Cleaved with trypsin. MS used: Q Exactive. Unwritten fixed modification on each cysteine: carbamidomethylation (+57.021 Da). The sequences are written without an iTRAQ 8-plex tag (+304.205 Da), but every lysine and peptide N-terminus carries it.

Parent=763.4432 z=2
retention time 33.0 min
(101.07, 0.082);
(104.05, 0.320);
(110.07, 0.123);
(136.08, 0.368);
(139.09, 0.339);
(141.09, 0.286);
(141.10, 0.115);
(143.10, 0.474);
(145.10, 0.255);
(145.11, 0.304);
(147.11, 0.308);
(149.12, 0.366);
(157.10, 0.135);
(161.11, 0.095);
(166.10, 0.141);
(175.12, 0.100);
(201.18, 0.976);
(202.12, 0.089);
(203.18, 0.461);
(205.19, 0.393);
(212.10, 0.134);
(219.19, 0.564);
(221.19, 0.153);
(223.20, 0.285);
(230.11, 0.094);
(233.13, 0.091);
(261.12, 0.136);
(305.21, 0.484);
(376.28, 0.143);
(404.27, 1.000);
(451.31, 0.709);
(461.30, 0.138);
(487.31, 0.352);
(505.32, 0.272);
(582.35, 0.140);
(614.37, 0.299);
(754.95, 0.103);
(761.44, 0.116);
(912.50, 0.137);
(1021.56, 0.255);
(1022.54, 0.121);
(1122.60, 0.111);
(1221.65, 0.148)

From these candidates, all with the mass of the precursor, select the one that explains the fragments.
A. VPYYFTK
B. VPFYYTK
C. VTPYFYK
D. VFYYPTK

Answer: C

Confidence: 98%
Interpreted peaks: 451.31 [y1] | 614.37 [y2] | 761.44 [y3] | 1021.56 [y5] | 1122.60 [y6] | 404.27 [b1] | 505.32 [b2] | 912.50 [b5] | 487.31 [b2-H2O] | 376.28 [a1] | 136.08 [imm(Y)] | 305.21 [cleaved tag]